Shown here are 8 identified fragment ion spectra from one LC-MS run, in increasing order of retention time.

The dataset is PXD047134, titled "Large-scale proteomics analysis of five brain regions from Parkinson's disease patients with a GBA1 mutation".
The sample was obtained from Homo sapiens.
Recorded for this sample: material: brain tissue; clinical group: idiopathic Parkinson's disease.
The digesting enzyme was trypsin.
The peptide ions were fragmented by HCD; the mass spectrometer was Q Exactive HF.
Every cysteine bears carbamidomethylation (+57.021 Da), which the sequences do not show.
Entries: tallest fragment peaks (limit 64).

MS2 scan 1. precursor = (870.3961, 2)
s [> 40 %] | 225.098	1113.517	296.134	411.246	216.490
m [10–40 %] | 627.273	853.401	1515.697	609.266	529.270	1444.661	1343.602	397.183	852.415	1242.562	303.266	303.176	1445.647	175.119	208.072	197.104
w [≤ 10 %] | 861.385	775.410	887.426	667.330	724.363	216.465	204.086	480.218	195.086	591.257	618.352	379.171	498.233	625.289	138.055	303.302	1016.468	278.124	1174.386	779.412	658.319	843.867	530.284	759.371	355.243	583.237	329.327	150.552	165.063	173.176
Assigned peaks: y1+ +R 175.12, y2+ +Q 303.18, y4+ +PE 529.27, y5+ +E 658.32, y6+ +T 759.37, y7+ +Q 887.43, y8+ +E 1016.47, y9+ +P 1113.52, y10+ +E 1242.56, y11+ +T 1343.60, y12+ +T 1444.66, y13+ +A 1515.70, b2+ +SH 225.10, b3+ +A 296.13, b4+ +T 397.18, b5+ +T 498.23, b6+ +E 627.27, b3-H2O+ 278.12, b4-H2O+ 379.17, b5-H2O+ 480.22, b6-H2O+ 609.27, a2+ 197.10, precursor-H2O++ 861.39
Rank 1: SHATTEPEQTEPEQR [99%]
PTMs: none
Matched intensity: 63%

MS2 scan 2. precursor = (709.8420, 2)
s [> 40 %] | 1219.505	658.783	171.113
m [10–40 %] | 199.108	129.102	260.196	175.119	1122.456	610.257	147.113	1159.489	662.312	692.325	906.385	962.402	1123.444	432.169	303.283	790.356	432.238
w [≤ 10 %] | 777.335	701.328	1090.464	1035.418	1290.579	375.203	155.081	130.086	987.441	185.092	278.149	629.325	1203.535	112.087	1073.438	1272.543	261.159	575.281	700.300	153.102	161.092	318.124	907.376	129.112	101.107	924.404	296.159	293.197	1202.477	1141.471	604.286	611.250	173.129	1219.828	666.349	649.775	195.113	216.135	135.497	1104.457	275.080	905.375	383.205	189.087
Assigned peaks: y1+ +K 147.11, y2+ +L 260.20, y4+ +GD 432.24, y6+ +GD 604.29, y8+ +GE 790.36, y9+ +D 905.38, y10+ +G 962.40, y11+ +Q 1090.46, y12+ +I 1203.54, y13+ +S 1290.58, b2+ +KS 216.14, b6+ 629.33, b10+ 987.44, b12+ +GD 1159.49, y1-H2O+ 129.10, y1-NH3+ 130.09, y11-NH3+ 1073.44, b2-NH3+ 199.11, b12-H2O+ 1141.47, a1+ 101.11, precursor-NH3++ 701.33
Rank 1: KSIQGDGEGDGDLK [99%]
PTMs: none
Matched intensity: 31%

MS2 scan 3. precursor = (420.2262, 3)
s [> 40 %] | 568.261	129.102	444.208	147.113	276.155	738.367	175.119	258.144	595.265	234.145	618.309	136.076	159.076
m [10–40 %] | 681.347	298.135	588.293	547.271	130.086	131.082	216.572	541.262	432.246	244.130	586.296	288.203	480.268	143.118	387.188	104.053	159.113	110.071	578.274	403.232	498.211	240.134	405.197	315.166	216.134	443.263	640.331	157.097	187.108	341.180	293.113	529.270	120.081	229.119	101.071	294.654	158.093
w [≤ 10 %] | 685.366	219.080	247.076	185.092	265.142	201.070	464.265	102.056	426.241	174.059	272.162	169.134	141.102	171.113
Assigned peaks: y1+ +K 147.11, y5+ 588.29, y5++ 294.65, b2+ +KS 216.13, b4+ +VQ 443.26, y1-H2O+ 129.10, y1-NH3+ 130.09, y2-NH3+ 258.14, y3-NH3+ 387.19, b4-NH3+ 426.24, imm(Q) 101.07, imm(E) 102.06
Rank 1: KSVQIDPSEQK [85%]
PTMs: none
Matched intensity: 22%

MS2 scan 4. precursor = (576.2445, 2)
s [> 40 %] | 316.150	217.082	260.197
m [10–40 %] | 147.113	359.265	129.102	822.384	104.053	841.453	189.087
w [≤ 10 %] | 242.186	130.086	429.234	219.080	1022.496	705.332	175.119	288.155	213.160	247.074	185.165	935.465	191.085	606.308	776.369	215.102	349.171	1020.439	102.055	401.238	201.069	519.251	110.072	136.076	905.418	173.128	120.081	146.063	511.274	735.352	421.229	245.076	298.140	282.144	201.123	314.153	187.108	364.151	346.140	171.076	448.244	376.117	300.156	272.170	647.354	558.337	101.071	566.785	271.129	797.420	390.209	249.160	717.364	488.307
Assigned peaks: y1+ +R 175.12, y3+ +QS 390.21, y4+ +E 519.25, y5+ +W 705.33, y6+ +A 776.37, y7+ +E 905.42, y8+ +D 1020.44, b2+ +MD 247.07, b3+ +E 376.12, a2+ 219.08, imm(Q) 101.07, imm(E) 102.06, imm(M) 104.05
Rank 1: MDEAWEQSR [90%]
PTMs: none
Matched intensity: 11%

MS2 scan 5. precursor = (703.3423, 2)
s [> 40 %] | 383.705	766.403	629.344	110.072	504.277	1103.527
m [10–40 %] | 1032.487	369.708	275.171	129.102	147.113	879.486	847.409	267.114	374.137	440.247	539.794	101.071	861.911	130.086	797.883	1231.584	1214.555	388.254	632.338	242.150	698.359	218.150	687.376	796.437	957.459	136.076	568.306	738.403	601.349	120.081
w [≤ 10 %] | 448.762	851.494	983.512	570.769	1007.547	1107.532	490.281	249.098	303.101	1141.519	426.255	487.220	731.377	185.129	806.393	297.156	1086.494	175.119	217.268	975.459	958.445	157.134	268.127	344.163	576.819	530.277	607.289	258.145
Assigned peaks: y1+ +K 147.11, y2+ +Q 275.17, y3+ +L 388.25, y8+ 983.51, y1-H2O+ 129.10, y1-NH3+ 130.09, y2-NH3+ 258.15, a2+ 267.11, imm(Q) 101.07, imm(H) 110.07, imm(Y) 136.08
Rank 1: MYQSLEHELQK [90%]
PTMs: none
Matched intensity: 22%

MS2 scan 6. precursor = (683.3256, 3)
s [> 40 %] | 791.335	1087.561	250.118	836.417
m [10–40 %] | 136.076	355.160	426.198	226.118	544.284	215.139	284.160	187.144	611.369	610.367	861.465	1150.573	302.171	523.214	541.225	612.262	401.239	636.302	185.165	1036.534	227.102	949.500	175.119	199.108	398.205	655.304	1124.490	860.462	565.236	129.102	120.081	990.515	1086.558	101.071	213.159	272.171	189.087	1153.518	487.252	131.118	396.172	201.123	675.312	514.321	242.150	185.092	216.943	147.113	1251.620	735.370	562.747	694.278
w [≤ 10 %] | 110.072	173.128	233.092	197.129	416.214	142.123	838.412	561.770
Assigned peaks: y1+ +R 175.12, y4+ +TCE 565.24, y5+ +E 694.28, y6+ +P 791.34, y6++ 396.17, b2+ +TS 189.09, b3+ +L 302.17, b4+ +V 401.24, b5+ +I 514.32, b3-H2O+ 284.16, imm(Q) 101.07
Rank 1: TSLVIVESADNQPETCER [90%]
PTMs: only the fixed ones
Matched intensity: 20%
Probably mixed in: ITNSLTVLCSEK [z=2] - y1+ 147.11, b2+ 215.14, b4+ 416.21, y4+ 523.21, y5+ 636.30, y6+ 735.37, y7+ 836.42, y8+ 949.50, y9+ 1036.53, y10+ 1150.57, y11+ 1251.62

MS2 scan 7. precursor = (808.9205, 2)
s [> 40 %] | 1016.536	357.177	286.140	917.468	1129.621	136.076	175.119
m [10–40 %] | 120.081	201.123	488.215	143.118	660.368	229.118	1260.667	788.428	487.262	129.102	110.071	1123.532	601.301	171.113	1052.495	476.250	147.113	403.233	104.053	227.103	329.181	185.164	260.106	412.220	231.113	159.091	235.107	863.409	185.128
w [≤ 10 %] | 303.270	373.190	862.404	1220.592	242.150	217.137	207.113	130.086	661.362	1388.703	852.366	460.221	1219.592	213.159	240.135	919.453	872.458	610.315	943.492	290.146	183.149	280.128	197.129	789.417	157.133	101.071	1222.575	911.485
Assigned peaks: y1+ +R 175.12, y2+ +D 290.15, y3+ +L 403.23, y6+ +GTV 660.37, y7+ +Q 788.43, y8+ +E 917.47, y9+ +V 1016.54, y10+ +I 1129.62, y11+ +M 1260.67, b2+ +DL 229.12, b3+ +G 286.14, b4+ +A 357.18, b5+ +M 488.22, b6+ +I 601.30, a2+ 201.12, a4+ 329.18, a5+ 460.22, int LG-CO 143.12, int LG 171.11, int IV-CO 185.16, int IV 213.16, int LGA 242.15, int GAM 260.11, int LGAM 373.19, imm(Q) 101.07, imm(M) 104.05
Rank 1: DLGAMIVEQGTVLDR [99%]
PTMs: none
Matched intensity: 61%

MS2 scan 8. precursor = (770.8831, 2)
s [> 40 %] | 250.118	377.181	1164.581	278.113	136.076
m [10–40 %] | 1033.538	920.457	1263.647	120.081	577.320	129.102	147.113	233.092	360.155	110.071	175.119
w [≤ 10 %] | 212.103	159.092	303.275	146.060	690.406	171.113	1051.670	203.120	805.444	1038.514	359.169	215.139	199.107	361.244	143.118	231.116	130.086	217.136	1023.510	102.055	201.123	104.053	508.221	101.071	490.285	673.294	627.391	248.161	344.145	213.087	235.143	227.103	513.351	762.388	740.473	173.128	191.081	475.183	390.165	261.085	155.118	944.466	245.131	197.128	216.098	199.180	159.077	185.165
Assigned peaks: y1+ +K 147.11, y2+ +T 248.16, y3+ +L 361.24, y4+ +E 490.29, y5+ +S 577.32, y6+ +I 690.41, y8+ +DD 920.46, y9+ +I 1033.54, y10+ +M 1164.58, y11+ +V 1263.65, b2+ +NY 278.11, b3+ +V 377.18, b4+ +M 508.22, y1-H2O+ 129.10, y1-NH3+ 130.09, b2-NH3+ 261.09, b3-H2O+ 359.17, b3-NH3+ 360.16, a2+ 250.12, int IS-CO 173.13, int LT-H2O 197.13, int IS 201.12, int VM-CO 203.12, int LT 215.14, int MI-CO 217.14, int VM 231.12, int MI 245.13, int IDD 344.15, int MIDD 475.18, imm(E) 102.06, imm(M) 104.05, imm(Y) 136.08
Rank 1: NYVMIDDISELTK [99%]
PTMs: none
Matched intensity: 74%